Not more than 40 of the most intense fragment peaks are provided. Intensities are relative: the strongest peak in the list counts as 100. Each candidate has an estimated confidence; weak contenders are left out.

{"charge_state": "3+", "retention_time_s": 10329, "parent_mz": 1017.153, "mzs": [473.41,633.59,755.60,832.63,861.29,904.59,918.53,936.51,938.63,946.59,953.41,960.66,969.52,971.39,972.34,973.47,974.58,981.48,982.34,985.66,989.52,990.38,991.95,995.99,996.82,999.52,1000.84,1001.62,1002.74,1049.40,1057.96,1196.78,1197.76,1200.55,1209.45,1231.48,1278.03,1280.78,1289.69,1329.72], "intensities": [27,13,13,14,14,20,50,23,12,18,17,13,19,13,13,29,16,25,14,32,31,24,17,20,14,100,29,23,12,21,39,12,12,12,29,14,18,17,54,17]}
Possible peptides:
  AIHM(ox)ALDC(cam)C(cam)GIAGPLEQFISDTC(cam)PK(tmt): 0.90
Calculated mass: 3048.4380 Da; Cleavages seen: 9 of 24; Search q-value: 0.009; Protein match: CD9 antigen (Cd9, P40240); Location: 143-167; Organism: Mus musculus; Measured neutral mass: 3048.437 Da
Fragment ions: 473.41 [y2+] | 633.59 [y3+] | 936.51 [y6+] | 1049.40 [y7+] | 1196.78 [y8+] | 832.63 [y12++] | 861.29 [y13++] | 953.41 [y15++] | 981.48 [y16++] | 1329.72 [b12+] | 1057.96 [b19++] | 1209.45 [b22++] | 991.95 [b18-H2O++] | 918.53 [b17-H2O++ or y6-H2O+]

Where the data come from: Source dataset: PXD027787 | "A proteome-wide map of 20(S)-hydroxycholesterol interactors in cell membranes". The biological source of the sample is Mus musculus. Sample details: strain: NIH3T3; material: cell lysate; extract: biotinylated 20(S)-hydroxycholesterol probe pulldown; method: TMT10plex labelling, real-time search. The proteins underwent trypsin digestion. Fragmented by CID. Fragment masses are of low resolution, good to about 0.5 m/z.